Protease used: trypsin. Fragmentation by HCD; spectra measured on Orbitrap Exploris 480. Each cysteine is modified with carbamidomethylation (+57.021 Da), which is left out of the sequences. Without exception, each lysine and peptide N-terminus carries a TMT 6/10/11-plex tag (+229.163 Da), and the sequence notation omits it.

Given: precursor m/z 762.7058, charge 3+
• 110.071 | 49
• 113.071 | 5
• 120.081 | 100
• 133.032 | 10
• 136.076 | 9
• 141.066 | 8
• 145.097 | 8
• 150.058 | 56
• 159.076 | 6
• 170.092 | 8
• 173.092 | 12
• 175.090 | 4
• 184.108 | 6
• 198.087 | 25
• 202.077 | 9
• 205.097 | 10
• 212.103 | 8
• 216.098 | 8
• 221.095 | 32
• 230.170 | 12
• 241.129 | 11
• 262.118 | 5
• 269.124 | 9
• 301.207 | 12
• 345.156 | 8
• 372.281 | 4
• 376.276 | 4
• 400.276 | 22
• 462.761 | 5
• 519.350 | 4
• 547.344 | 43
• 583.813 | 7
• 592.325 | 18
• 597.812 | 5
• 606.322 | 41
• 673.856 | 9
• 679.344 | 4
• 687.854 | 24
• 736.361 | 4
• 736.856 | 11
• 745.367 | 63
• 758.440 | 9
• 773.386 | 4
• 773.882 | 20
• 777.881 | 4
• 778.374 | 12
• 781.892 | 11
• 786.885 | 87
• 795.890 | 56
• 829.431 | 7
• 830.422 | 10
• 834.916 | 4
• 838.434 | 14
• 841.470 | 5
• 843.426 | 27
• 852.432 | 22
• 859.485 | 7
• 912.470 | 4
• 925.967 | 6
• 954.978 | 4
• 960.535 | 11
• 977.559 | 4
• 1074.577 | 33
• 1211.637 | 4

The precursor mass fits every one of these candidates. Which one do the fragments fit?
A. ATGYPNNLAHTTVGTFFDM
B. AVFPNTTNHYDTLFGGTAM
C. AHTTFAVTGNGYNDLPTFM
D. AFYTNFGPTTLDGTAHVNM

AVFPNTTNHYDTLFGGTAM (B). For the b and y ions, the match counts are 2 for A, 16 for B, 2 for C and 2 for D.

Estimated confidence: 99%
Explained peaks:
immonium H: 110.071
immonium F: 120.081
immonium Y: 136.076
int GT-H2O: 141.066
int TA-CO: 145.097
y1: 150.058
int GT: 159.076
int TA: 173.092
int PN-CO: 184.108
int NT-H2O: 198.087
int FG: 205.097
int PN: 212.103
int NT: 216.098
y2: 221.095
tag ion: 230.170
int FGG: 262.118
b1: 301.207
a2: 372.281
b2: 400.276
a3: 519.350
b3: 547.344
b9-NH3^2: 597.812
b9^2: 606.322
b10-NH3^2: 679.344
b10^2: 687.854
b11-H2O^2: 736.361
b11-NH3^2: 736.856
b11^2: 745.367
b5: 758.440
b12-H2O^2: 786.885
b12^2: 795.890
b6-H2O: 841.470
b13-H2O^2: 843.426
b13^2: 852.432
b6: 859.485
b14^2: 925.967
b7: 960.535
b8: 1074.577
b9: 1211.637